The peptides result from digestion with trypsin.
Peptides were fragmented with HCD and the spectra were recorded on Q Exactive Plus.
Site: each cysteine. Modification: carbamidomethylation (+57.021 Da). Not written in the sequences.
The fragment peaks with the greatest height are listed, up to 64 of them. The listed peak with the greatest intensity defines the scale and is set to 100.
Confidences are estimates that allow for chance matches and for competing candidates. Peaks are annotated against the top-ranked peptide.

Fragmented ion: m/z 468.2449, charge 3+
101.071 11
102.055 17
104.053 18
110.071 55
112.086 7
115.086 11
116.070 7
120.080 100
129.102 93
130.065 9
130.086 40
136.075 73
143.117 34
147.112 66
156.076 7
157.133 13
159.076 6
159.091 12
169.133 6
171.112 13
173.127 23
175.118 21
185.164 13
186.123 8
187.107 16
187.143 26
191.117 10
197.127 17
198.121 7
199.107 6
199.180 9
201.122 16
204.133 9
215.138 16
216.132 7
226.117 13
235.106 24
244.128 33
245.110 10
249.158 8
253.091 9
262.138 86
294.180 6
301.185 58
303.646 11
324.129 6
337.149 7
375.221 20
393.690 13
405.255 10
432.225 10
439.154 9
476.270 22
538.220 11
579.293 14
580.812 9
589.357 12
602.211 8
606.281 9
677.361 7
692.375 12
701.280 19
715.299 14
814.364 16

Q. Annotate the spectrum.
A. 147.112 -> y1+; 262.138 -> y2+; 375.221 -> y3+; 476.270 -> y4+; 589.357 -> y5+; 538.220 -> b5+; 701.280 -> b6+; 814.364 -> b7+; 130.086 -> y1-NH3+; 244.128 -> y2-H2O+; 245.110 -> y2-NH3+; 129.102 -> a2+; 187.143 -> internal LT-CO; 197.127 -> internal LT-H2O; 215.138 -> internal LT; 253.091 -> internal HD; 324.129 -> internal GEH; 439.154 -> internal GEHD; 102.055 -> E immonium; 110.071 -> H immonium; 136.075 -> Y immonium

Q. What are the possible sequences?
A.
#1 VGEHDYLLTLDK: 99%

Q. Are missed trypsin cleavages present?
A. Count: 0.

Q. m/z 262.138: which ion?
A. Assignment for m/z 262.138: y2+, i.e. the last 2 residues (DK), charge 1+.

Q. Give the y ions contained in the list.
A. y1, y2, y3, y4 and y5.

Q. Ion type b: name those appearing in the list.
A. b5, b6 and b7.